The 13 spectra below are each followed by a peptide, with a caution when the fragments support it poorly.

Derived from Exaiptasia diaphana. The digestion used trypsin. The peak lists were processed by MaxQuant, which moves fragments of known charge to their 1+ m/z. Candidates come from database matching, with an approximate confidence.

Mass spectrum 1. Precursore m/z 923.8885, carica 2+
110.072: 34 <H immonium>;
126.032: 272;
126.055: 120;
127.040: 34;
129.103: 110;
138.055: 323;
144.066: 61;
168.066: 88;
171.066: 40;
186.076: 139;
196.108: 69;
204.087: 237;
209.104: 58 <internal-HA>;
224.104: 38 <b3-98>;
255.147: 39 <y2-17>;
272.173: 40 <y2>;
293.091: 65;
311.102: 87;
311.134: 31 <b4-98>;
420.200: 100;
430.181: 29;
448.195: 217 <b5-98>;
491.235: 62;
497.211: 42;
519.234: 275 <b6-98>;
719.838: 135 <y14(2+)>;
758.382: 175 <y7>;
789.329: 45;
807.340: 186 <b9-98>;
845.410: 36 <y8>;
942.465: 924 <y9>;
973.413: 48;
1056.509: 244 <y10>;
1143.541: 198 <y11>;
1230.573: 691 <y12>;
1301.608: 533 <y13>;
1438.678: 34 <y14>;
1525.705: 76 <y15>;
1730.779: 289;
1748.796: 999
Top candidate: GS(+79.97)PSHASSNPSPSSQSPR
ID confidence: probable
Other possibilities: GSPS(+79.97)HASSNPSPSSQSPR (unlikely)
The site of the modification is ambiguous.
Error: -1.0 ppm
Explained intensity: 55%
Cleavages seen: 10 of 17
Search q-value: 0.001
Order taken from the database: G1-P3, P12-S16, P17-R18

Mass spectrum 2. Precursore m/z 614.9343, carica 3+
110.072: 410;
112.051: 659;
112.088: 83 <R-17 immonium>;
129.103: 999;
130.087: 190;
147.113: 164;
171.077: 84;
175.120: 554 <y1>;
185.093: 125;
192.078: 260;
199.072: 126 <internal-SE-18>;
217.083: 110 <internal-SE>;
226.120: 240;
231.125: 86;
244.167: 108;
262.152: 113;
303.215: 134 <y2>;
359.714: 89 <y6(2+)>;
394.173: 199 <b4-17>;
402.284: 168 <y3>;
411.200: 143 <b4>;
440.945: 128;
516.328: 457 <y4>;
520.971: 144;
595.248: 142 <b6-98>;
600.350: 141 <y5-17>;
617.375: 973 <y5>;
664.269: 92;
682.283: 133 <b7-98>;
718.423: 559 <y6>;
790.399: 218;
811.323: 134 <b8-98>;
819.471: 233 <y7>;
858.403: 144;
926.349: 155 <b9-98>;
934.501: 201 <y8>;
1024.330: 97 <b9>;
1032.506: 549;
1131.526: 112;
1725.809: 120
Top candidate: (-17.03)-QGNKS(+79.97)DSEDTTTNVKR
ID confidence: likely
Other possibilities: (-17.03)-QGNKSDS(+79.97)EDTTTNVKR (unlikely)
The site of the modification is ambiguous.

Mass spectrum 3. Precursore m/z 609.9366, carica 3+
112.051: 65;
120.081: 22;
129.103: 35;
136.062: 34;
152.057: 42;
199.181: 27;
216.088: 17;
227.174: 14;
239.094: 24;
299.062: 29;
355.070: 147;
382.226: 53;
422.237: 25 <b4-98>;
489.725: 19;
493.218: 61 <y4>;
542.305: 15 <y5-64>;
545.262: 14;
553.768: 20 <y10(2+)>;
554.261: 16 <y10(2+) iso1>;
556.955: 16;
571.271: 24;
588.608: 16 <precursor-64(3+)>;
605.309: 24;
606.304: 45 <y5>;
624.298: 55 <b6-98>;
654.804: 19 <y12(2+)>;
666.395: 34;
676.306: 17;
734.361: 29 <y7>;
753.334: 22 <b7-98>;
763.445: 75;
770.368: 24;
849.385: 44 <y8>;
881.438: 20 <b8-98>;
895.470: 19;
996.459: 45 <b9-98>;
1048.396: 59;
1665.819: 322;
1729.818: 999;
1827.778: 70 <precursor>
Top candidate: (-17.03)-QLS(+79.97)KSDEKDGALGNM(+15.99)R
ID confidence: probable
Other possibilities: (-17.03)-QLSKS(+79.97)DEKDGALGNM(+15.99)R (unlikely)
The site of the modification is ambiguous.
Error: +0.5 ppm
Explained intensity: 19%
Cleavages seen: 6 of 15
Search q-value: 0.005
Order taken from the database: Q1-K4, S5-D6, E7-K8, G10-A11, G13-R16

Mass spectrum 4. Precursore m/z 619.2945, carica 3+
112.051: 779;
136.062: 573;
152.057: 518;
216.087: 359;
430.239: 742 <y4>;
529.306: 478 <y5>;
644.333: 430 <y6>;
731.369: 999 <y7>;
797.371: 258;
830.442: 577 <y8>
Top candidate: VSTSEES(+79.97)LLVSDVASPR
ID confidence: unlikely
Other possibilities: VS(+79.97)TSEESLLVSDVASPR (unlikely); VSTS(+79.97)EESLLVSDVASPR (unlikely); VST(+79.97)SEESLLVSDVASPR (unlikely)
The site of the modification is ambiguous.

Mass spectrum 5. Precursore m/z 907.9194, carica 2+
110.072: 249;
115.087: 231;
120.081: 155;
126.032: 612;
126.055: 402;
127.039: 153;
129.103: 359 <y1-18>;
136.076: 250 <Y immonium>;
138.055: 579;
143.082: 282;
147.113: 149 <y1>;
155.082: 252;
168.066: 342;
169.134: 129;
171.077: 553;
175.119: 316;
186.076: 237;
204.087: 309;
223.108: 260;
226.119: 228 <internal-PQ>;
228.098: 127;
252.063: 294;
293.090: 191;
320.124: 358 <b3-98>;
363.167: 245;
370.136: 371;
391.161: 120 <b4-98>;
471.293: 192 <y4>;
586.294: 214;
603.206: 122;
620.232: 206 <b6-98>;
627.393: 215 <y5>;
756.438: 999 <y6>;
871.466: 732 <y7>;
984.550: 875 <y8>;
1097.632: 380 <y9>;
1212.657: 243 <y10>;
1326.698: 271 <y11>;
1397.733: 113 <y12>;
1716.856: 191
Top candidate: S(+79.97)YSANDILDERPQVK
ID confidence: possible
Other possibilities: SYS(+79.97)ANDILDERPQVK (possible)
The site of the modification is ambiguous.

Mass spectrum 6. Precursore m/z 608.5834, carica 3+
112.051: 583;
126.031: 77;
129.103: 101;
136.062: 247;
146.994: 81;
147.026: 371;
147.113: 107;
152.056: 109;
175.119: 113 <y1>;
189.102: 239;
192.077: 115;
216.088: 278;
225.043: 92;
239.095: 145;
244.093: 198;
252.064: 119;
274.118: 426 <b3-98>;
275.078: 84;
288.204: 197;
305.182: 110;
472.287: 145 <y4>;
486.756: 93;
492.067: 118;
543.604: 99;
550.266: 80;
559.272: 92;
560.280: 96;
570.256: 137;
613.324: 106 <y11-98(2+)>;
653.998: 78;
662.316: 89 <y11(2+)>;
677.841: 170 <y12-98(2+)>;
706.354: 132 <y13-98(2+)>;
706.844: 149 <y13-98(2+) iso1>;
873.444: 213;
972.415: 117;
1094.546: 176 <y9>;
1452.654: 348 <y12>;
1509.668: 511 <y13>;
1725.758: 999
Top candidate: S(+79.97)FGENDTTPRS(+79.97)PTVR
ID confidence: likely
Other possibilities: S(+79.97)FGENDTT(+79.97)PRSPTVR (unlikely); S(+79.97)FGENDT(+79.97)TPRSPTVR (unlikely)
The site of the modification is ambiguous.

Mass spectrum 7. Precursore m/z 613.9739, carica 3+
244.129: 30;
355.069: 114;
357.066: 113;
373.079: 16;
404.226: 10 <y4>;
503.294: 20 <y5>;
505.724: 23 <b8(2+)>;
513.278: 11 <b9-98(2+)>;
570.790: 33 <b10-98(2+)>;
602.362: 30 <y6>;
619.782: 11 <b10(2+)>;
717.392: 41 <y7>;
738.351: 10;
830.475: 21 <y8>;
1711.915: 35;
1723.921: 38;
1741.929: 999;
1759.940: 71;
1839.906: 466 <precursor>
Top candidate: SRS(+79.97)SRENILDVVATGR
ID confidence: unlikely
Other possibilities: SRSS(+79.97)RENILDVVATGR (unlikely); S(+79.97)RSSRENILDVVATGR (unlikely)
The site of the modification is ambiguous.

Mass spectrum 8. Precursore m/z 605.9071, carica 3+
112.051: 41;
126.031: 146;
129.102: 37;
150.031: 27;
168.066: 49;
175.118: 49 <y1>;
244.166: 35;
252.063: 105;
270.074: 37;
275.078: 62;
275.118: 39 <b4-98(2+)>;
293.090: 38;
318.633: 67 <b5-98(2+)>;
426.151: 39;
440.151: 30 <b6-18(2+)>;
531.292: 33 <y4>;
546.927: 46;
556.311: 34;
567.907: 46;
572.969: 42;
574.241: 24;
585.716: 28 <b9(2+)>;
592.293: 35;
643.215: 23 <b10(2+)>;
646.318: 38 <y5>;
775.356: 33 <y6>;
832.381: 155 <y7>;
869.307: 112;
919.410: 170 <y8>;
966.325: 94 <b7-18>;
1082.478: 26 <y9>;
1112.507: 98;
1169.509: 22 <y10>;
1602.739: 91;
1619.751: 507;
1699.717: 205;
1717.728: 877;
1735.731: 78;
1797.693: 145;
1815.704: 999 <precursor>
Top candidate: RRS(+79.97)S(+79.97)SYSGEDNIER
ID confidence: probable
Error: +0.5 ppm
Explained intensity: 38%
Cleavages seen: 8 of 13
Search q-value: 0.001
Order taken from the database: R1-S4, N11-E13

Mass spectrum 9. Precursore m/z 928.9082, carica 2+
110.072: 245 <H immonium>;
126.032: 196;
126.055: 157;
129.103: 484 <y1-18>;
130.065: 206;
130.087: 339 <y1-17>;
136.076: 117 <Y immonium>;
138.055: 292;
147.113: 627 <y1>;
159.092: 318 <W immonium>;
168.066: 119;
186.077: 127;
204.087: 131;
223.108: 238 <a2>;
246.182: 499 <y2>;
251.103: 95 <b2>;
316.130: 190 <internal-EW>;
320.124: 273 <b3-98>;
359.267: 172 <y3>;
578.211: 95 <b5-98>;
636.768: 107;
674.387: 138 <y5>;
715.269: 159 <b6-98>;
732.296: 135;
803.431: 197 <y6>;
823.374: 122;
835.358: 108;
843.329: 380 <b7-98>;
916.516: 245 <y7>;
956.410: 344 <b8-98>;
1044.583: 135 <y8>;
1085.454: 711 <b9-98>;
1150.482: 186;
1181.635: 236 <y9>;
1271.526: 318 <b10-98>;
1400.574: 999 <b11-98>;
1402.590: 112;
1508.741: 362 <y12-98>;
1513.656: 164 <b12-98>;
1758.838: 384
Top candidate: SYS(+79.97)EEHQIEWEIVK
ID confidence: probable
Other possibilities: S(+79.97)YSEEHQIEWEIVK (unlikely)
The site of the modification is ambiguous.
Error: -0.6 ppm
Explained intensity: 77%
Cleavages seen: 9 of 13
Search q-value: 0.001
Order taken from the database: S1-Y2, S3-E5, W10-E11

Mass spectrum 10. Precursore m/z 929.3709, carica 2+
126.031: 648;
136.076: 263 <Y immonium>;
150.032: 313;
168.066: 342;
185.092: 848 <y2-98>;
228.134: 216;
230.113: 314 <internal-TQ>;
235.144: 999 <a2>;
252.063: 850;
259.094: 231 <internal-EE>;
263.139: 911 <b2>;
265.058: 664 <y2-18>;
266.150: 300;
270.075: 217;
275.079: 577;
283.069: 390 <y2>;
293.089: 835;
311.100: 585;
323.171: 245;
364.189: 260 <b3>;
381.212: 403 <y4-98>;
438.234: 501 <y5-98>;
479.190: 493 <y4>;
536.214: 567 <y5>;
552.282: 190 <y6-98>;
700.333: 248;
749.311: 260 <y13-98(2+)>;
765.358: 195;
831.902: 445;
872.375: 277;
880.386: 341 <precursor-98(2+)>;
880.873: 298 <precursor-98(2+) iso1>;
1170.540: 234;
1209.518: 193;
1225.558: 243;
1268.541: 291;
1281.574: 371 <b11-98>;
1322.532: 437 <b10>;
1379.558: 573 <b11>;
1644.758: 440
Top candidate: YVTQYS(+79.97)KEENGPVS(+79.97)P
ID confidence: possible
Other possibilities: YVTQY(+79.97)SKEENGPVS(+79.97)P (unlikely)
The site of the modification is ambiguous.

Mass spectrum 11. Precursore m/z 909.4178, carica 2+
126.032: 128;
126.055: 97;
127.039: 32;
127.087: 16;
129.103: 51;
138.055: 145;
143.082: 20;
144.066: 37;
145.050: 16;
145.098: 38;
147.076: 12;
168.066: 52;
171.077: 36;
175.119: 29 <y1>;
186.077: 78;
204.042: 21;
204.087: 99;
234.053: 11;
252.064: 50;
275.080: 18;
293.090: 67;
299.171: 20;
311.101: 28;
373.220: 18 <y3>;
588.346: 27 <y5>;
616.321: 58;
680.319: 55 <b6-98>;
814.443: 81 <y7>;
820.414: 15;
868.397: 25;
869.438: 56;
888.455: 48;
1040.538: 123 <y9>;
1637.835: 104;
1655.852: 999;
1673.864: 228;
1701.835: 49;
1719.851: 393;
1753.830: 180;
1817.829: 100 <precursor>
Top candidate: (-17.03)-QPM(+15.99)RVS(+79.97)PEPESKPTR
ID confidence: probable
Error: +1.7 ppm
Explained intensity: 12%
Cleavages seen: 5 of 14
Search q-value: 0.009
Order taken from the database: Q1-S6, P7-E8, P9-E10, S11-K12, P13-T14

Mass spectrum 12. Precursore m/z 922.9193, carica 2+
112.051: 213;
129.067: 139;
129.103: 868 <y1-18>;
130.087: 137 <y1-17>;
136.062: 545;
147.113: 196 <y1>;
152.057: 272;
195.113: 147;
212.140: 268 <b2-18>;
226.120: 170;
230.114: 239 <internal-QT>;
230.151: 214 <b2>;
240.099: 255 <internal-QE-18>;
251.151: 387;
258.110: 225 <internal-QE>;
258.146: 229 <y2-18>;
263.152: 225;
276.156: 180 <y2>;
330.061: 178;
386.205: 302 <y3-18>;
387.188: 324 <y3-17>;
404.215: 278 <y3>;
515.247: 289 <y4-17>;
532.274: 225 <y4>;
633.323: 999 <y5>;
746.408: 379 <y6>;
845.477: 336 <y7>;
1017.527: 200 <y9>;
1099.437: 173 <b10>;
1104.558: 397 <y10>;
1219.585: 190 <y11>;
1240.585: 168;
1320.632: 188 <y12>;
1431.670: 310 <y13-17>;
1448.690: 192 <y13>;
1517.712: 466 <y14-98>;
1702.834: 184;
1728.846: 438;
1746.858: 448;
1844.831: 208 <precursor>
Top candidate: KTS(+79.97)QTDSGDVITQQEK
ID confidence: probable
Error: +2.2 ppm
Explained intensity: 70%
Cleavages seen: 13 of 15
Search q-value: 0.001
Order taken from the database: K1-T2, G8-D9

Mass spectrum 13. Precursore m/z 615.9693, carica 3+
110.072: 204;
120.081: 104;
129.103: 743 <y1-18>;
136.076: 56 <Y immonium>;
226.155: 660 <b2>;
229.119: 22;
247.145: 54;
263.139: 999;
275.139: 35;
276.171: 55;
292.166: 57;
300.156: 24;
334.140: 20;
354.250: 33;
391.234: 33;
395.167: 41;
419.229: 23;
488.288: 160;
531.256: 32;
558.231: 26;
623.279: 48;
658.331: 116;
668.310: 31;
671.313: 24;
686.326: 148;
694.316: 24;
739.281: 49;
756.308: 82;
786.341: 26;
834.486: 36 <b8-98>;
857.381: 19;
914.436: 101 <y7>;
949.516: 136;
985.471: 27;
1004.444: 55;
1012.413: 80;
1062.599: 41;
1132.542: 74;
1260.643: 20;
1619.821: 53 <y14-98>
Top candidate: KPPKNTVS(+79.97)SDVYRM(+15.99)K
ID confidence: possible
Other possibilities: KPPKNT(+79.97)VSSDVYRM(+15.99)K (unlikely)
The site of the modification is ambiguous.